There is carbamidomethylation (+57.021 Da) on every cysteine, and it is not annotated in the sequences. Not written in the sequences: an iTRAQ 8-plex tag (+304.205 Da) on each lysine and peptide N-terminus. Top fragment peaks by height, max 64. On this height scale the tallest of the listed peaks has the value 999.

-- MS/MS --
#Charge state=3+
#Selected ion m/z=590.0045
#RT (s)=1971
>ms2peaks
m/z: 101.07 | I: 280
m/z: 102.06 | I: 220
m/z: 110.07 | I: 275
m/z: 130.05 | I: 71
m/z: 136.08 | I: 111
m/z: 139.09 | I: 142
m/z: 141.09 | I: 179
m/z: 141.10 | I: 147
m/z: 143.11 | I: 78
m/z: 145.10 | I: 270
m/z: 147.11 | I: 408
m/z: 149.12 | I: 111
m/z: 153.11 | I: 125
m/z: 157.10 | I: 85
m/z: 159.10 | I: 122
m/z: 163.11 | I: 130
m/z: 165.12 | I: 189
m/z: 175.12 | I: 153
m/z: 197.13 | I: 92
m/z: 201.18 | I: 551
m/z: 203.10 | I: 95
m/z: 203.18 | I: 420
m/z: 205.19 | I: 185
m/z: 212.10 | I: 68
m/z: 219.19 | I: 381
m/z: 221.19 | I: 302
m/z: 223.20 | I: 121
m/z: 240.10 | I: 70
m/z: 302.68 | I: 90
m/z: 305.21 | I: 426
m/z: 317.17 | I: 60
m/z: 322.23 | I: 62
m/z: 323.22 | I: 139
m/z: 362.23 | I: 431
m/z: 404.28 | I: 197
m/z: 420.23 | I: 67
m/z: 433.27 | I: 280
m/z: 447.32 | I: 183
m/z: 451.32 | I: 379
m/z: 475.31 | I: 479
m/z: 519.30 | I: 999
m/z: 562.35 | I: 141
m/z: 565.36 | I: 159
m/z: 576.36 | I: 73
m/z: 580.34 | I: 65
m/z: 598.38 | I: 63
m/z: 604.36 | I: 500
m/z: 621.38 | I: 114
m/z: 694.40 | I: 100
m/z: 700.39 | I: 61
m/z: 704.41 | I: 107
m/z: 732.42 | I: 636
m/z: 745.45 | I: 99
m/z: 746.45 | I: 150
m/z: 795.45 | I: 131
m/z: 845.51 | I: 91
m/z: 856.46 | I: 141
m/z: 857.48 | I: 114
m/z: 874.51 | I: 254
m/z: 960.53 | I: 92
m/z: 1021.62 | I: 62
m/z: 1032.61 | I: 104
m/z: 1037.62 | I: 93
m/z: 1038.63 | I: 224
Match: GLEQLQTENK
Reliability: 0.99
Elemental formula: C62[13C]14H130N20[15N]2O25
Bonds covered: 9 of 9
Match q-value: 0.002
Precursor neutral mass: 1766.992 Da
Residues the ladder does not order: none
Interpreted peaks:
451.32: y1
565.36: y2
694.40: y3
795.45: y4
362.23: b1
475.31: b2
604.36: b3
732.42: b4
845.51: b5
447.32: a2
576.36: a3
101.07: imm Q
102.06: imm E
305.21: intact tag

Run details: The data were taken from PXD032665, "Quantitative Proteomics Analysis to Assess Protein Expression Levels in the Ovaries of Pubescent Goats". Sample: Capra hircus. Sample conditions: strain: Anhui white goat; material: ovary; itraq mix: prepubertal and pubertal ovaries. Proteolysis was carried out with trypsin. Data acquired on Q Exactive HF.